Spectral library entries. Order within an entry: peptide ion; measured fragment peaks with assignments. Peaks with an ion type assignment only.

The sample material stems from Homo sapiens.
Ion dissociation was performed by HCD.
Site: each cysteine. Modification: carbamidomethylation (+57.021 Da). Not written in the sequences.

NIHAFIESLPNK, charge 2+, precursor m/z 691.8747
102.06 (5) = imm(E)
110.07 (67) = imm(H)
120.08 (43) = imm(F)
129.10 (29) = y1-H2O
130.09 (10) = y1-NH3
147.11 (20) = y1
173.13 (6) = int SL-CO
181.11 (7) = int HA-CO
200.14 (38) = a2
201.12 (6) = int SL
209.10 (24) = int HA
212.10 (20) = int PN
217.08 (7) = int ES
228.13 (8) = b2
251.15 (5) = int IH
261.16 (15) = y2
340.20 (10) = y3-H2O
341.18 (17) = y3-NH3
347.18 (24) = b3-H2O
356.17 (5) = int HAF
358.21 (100) = y3
365.19 (34) = b3
436.23 (26) = b4
558.32 (6) = y5
578.31 (39) = y10²⁺
583.30 (15) = b5
683.36 (6) = p-NH3²⁺
687.36 (8) = y6
696.38 (13) = b6
800.44 (10) = y7
825.42 (8) = b7
894.45 (13) = b8-H2O
912.46 (11) = b8
947.52 (30) = y8
1007.53 (10) = b9-H2O
1018.56 (29) = y9
1155.61 (15) = y10
How sure: almost certain, 99%

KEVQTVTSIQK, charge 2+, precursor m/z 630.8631
129.10 (93) = y1-H2O
130.09 (18) = y1-NH3
147.11 (34) = y1
240.13 (48) = b2-H2O
257.16 (51) = y2-H2O
258.15 (100) = b2
275.17 (68) = y2
329.18 (10) = int VQT
329.22 (32) = a3
339.20 (15) = b3-H2O
343.20 (37) = b6²⁺
357.21 (53) = b3
388.26 (40) = y3
430.23 (92) = int QTVT
475.29 (17) = y4
485.27 (17) = b4
576.34 (22) = y5
675.40 (13) = y6
685.39 (11) = b6
776.45 (24) = y7
855.46 (12) = b8-H2O
873.47 (15) = b8
904.51 (16) = y8
1003.58 (21) = y9
1132.62 (16) = y10
How sure: almost certain, 99%

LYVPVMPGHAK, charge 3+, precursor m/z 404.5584
84.08 (13) = imm(K-NH3)
86.10 (77) = imm(L/I)
104.05 (79) = imm(M)
110.07 (26) = imm(H)
129.10 (17) = y1-H2O
130.09 (4) = y1-NH3
136.08 (61) = imm(Y)
147.11 (7) = y1
169.13 (61) = int VP-CO
195.09 (4) = int GH
197.13 (52) = int VP
209.10 (9) = int HA
218.15 (7) = y2
235.14 (11) = int YV-CO
249.16 (56) = a2
255.14 (18) = y5²⁺
263.14 (2) = int YV
277.15 (63) = b2
279.49 (4) = y8³⁺
292.14 (17) = int PGH
296.20 (6) = int VPV
328.17 (8) = int PVM
355.21 (14) = y3
363.18 (22) = int PGHA
376.22 (16) = b3
412.23 (14) = y4
418.73 (25) = y8²⁺
445.28 (8) = a4
473.28 (16) = b4
509.28 (100) = y5
544.35 (2) = a5
572.34 (5) = b5
640.32 (39) = y6
739.39 (12) = y7
836.44 (9) = y8
How sure: almost certain, 99%

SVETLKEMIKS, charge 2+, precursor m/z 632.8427
102.05 (6) = imm(E)
104.05 (2) = imm(M)
159.11 (100) = a2
187.11 (39) = b2
187.14 (4) = int TL-CO
201.12 (4) = int VE-CO
213.09 (5) = int ET-H2O
215.14 (6) = int TL
217.12 (5) = y2-NH3
229.12 (5) = int VE
231.10 (3) = int ET
234.14 (28) = y2
242.18 (7) = int LK
316.15 (6) = b3
399.18 (8) = b4-H2O
417.20 (7) = b4
478.26 (3) = y4
502.27 (14) = int LKEM
530.79 (4) = y9-H2O²⁺
539.79 (5) = y9²⁺
589.32 (3) = y10²⁺
607.31 (4) = y5
623.84 (5) = p-H2O²⁺
735.41 (9) = y6
769.40 (4) = b7-H2O
787.41 (9) = b7
848.48 (5) = y7
918.46 (13) = b8
949.53 (10) = y8
1013.53 (3) = b9-H2O
1031.54 (6) = b9
1078.57 (15) = y9
How sure: almost certain, 99%